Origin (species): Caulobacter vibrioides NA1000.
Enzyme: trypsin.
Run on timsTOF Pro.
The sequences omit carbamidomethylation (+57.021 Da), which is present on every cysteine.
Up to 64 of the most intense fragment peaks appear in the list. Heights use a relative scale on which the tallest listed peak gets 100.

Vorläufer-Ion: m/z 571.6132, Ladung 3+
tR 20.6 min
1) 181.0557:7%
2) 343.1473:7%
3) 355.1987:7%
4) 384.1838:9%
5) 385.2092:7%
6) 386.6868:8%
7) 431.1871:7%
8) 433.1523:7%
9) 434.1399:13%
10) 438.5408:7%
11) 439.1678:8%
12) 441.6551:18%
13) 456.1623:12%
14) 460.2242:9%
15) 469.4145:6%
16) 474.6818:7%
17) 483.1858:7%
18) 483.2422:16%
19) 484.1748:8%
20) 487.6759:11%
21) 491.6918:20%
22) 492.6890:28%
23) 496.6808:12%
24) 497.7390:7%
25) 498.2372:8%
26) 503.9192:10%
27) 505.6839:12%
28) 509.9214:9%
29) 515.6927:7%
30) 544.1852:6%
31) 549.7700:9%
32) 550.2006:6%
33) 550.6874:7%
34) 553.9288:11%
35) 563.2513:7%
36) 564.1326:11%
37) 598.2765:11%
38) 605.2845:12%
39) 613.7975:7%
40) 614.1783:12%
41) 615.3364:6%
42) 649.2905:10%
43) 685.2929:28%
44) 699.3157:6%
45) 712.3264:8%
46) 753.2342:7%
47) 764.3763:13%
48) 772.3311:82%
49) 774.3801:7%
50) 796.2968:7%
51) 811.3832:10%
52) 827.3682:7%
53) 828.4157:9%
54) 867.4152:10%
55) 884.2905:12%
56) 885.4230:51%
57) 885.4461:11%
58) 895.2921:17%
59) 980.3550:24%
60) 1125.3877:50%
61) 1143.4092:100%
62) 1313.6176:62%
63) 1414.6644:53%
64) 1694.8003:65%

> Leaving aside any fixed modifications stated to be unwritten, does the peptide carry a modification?
No modifications to list.

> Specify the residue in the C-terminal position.
It is arginine (R).

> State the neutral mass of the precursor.
Take the m/z, subtract 1.00728, multiply what remains by 3, and you get 1711.818 Da.

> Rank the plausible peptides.
ANLTSQNVISSDGHGGR
Certainty: confident, 99%
Also possible: n/a

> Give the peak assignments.
483.2422 → y5
598.2765 → y6
685.2929 → y7
772.3311 → y8
885.4230 → y9
549.7700 → y11++
613.7975 → y12++
1313.6176 → y13
1414.6644 → y14
764.3763 → y15++
509.9214 → y15+++
828.4157 → b8
867.4152 → y9-H2O
605.2845 → y12-NH3++
699.3157 → y14-NH3++
712.3264 → b7-NH3
811.3832 → b8-NH3
431.1871 → internal TSQN